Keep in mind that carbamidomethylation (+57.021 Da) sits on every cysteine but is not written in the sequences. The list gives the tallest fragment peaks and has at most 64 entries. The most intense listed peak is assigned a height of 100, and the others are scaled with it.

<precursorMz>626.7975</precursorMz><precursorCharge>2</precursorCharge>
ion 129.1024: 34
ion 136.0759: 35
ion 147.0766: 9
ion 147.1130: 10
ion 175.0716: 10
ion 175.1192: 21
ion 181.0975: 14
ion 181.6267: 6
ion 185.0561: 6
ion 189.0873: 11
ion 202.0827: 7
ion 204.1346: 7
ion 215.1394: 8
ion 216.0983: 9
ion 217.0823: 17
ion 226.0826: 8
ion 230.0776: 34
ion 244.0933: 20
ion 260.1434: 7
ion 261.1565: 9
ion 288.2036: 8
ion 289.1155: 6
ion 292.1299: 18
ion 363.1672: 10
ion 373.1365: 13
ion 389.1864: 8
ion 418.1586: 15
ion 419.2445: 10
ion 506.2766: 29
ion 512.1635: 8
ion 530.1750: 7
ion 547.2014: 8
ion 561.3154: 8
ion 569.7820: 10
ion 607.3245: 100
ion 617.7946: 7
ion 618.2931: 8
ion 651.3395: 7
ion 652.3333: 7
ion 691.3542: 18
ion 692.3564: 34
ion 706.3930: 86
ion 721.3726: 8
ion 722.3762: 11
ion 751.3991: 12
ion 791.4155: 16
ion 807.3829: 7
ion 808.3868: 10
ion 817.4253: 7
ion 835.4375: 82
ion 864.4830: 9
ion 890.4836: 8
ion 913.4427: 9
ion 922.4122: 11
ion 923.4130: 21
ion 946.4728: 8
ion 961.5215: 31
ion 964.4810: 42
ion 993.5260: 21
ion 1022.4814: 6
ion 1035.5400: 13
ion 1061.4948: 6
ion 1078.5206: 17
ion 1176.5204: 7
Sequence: SSNEEVTSMIR - 99%
Modifications: none
Calculated monoisotopic mass: 1251.5765 Da
Share of listed intensity explained: 52%
Bonds covered: 9 of 10
Observed mass: 1251.580 Da
Residues the ladder does not order: none
Identified fragments:
a2	147.0766
b2	175.0716
y1	175.1192
internal-TS	189.0873
internal-SN	202.0827
internal-NE-CO	216.0983
internal-NE-H2O	226.0826
internal-NE	244.0933
y2	288.2036
b3	289.1155
internal-NEE	373.1365
b4	418.1586
y3	419.2445
y4	506.2766
b5-NH3	530.1750
b5	547.2014
y5	607.3245
precursor-H2O 2+	617.7946
precursor-H2O 2+ M+1	618.2931
y6	706.3930
y7-H2O	817.4253
y7	835.4375
y8-H2O	946.4728
y8	964.4810
y9-NH3	1061.4948
y9	1078.5206

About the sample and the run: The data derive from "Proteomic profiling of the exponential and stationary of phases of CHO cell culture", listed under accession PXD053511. Organism(s): Cricetulus griseus. Proteins were cut into peptides with trypsin. The spectra come from Orbitrap Eclipse, and fragmentation was by HCD.